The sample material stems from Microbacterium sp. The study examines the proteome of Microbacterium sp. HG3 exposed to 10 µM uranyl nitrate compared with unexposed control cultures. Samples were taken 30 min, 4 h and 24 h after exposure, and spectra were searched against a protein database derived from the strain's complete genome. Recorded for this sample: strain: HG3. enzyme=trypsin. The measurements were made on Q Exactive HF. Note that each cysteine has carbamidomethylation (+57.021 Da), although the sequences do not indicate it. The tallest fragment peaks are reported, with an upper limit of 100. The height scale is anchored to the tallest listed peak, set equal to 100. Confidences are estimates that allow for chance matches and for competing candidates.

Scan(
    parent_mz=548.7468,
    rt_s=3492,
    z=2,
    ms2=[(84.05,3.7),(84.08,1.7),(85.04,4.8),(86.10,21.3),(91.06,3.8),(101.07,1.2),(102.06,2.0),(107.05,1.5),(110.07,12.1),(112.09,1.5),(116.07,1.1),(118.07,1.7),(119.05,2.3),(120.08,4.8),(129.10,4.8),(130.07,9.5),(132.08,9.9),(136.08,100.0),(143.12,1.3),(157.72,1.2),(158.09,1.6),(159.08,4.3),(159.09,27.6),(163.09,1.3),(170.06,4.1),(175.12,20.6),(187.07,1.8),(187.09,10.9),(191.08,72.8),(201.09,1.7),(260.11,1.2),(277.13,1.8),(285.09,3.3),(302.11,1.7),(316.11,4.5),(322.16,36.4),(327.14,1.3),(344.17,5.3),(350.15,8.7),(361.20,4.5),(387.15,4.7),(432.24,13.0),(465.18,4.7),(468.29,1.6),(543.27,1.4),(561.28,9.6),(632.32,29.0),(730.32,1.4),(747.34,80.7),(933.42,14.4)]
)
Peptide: YWDAEAWR
Est. probability: 0.99
Formula: C52H65N13O14; Matched intensity: 68%; Bond coverage: 7 of 7; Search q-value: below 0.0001
What each peak is:
175.12: y(1)
361.20: y(2)
432.24: y(3)
561.28: y(4)
632.32: y(5)
747.34: y(6)
933.42: y(7)
350.15: b(2)
465.18: b(3)
158.09: y(1)-NH3
344.17: y(2)-NH3
543.27: y(4)-H2O
730.32: y(6)-NH3
322.16: a(2)
159.08: DA-CO internal
187.07: DA internal
201.09: AE internal
302.11: WD internal
316.11: DAE internal
387.15: DAEA internal
84.05: E-H2O immonium
102.06: E immonium
112.09: R-NH3 immonium
136.08: Y immonium
159.09: W immonium